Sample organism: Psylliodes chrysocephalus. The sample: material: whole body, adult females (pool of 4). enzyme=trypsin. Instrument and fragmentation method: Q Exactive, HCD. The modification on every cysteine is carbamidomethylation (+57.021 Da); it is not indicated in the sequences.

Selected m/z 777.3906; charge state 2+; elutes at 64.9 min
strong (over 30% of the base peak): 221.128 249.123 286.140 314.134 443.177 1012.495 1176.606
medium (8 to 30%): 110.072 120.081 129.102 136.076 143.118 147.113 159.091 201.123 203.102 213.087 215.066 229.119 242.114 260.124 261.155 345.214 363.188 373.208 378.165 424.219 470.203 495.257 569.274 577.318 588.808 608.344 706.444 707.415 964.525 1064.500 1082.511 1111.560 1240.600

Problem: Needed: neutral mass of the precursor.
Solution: 1552.767 Da = 2 × (m/z − 1.00728).

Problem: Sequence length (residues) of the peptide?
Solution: It has 14 residues.

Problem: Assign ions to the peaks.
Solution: y1 (147.11), y3 (261.16), y4 (424.22), y5 (495.26), y6 (608.34), y7 (707.42), y9 (964.53), y11 (1176.61), y11^2 (588.81), b2 (249.12), b3 (378.17), y1-H2O (129.10), a2 (221.13), internal PD (213.09), internal PDWA (470.20), internal PDWAV (569.27), imm F (120.08), imm Y (136.08), imm W (159.09)

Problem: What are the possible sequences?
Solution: TFEPDWAVIAYGGK, good, 90%

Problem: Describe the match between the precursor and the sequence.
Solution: Compared with the calculated m/z (777.3854), the error amounts to +6.7 ppm.